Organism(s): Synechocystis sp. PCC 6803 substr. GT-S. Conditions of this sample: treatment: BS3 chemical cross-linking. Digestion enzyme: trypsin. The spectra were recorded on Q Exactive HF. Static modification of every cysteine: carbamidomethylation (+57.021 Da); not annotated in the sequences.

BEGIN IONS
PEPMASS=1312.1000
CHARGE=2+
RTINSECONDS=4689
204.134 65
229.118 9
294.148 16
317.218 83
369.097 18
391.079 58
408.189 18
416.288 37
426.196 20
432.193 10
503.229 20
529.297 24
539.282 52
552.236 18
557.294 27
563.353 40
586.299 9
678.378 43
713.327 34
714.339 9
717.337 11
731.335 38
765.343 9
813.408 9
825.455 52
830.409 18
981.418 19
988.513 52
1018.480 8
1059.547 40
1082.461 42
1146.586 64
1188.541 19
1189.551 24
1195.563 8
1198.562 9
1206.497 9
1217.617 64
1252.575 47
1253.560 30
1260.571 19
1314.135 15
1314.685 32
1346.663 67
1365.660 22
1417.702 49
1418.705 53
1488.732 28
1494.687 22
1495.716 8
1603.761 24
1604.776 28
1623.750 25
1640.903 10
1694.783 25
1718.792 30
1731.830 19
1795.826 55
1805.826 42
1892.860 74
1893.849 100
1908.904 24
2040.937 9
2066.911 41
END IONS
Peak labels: none made
Best match: unidentified
Precursor neutral mass: 2622.185 Da